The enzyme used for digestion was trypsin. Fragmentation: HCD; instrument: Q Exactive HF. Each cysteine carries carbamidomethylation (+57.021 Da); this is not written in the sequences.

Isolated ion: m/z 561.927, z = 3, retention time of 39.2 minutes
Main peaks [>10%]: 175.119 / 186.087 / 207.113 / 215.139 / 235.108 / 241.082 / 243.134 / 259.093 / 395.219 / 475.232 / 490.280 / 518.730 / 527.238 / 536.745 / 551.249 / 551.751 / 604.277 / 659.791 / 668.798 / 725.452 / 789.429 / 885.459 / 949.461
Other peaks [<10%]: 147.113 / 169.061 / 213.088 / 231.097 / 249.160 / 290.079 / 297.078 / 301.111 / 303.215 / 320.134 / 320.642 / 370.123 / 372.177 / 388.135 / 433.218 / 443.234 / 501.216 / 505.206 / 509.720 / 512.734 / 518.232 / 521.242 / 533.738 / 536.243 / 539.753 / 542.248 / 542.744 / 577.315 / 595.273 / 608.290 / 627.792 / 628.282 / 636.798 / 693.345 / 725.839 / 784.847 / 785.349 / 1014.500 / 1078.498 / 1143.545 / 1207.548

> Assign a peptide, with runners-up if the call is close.
  AYLEEECPEM(+15.99)LKR (prob. 99%)

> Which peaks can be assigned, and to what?
207.113 a2; 789.429 y6; 235.108 b2; 175.119 y1; 243.134 internal LE; 215.139 internal LE-CO; 949.461 y7; 668.798 y10(2+); 475.232 y7(2+); 885.459 y7-CH4SO; 604.277 y9(2+); 259.093 internal EE; 395.219 y6(2+); 241.082 internal EE-H2O; 659.791 y10-H2O(2+); 1078.498 y8; 595.273 y9-H2O(2+); 1207.548 y9; 231.097 internal EE-CO; 636.798 y10-CH4SO(2+); 1014.500 y8-CH4SO; 539.753 y8(2+); 443.234 y7-CH4SO(2+); 1143.545 y9-CH4SO; 501.216 internal LEEE; 372.177 internal LEE; 290.079 internal EC; 303.215 y2; 388.135 internal EEE; 370.123 internal EEE-H2O

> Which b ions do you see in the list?
b2.